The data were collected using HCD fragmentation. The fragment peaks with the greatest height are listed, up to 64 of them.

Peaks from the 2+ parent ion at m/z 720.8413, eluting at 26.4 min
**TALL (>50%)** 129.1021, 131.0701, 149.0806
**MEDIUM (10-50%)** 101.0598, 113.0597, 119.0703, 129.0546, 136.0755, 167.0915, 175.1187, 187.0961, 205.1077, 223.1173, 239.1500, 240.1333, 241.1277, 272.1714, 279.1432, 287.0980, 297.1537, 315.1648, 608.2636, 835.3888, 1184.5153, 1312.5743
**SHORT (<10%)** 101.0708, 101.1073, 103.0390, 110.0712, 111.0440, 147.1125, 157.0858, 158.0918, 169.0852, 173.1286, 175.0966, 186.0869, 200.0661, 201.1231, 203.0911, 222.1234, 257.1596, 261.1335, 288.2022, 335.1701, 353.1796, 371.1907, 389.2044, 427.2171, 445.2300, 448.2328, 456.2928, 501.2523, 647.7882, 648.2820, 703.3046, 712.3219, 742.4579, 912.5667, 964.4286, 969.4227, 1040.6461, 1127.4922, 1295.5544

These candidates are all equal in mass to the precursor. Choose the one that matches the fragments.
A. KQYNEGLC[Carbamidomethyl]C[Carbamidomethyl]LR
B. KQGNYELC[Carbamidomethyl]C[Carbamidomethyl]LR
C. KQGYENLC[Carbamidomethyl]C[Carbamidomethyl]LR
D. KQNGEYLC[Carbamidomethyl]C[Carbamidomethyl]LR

Answer: C
Matched b and y ions: 7 for A, 8 for B, 10 for C and 7 for D.

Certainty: 0.99
Marked peaks: 175.12 -> y1 | 288.20 -> y2 | 448.23 -> y3 | 608.26 -> y4 | 835.39 -> y6 | 964.43 -> y7 | 1127.49 -> y8 | 1184.52 -> y9 | 1312.57 -> y10 | 257.16 -> b2 | 158.09 -> y1-NH3 | 1295.55 -> y10-NH3 | 647.79 -> y10-H2O(2+) | 648.28 -> y10-NH3(2+) | 239.15 -> b2-H2O | 240.13 -> b2-NH3 | 297.15 -> b3-NH3 | 703.30 -> b6-NH3 | 101.11 -> a1 | 712.32 -> precursor-NH3(2+) | 101.07 -> immonium Q | 136.08 -> immonium Y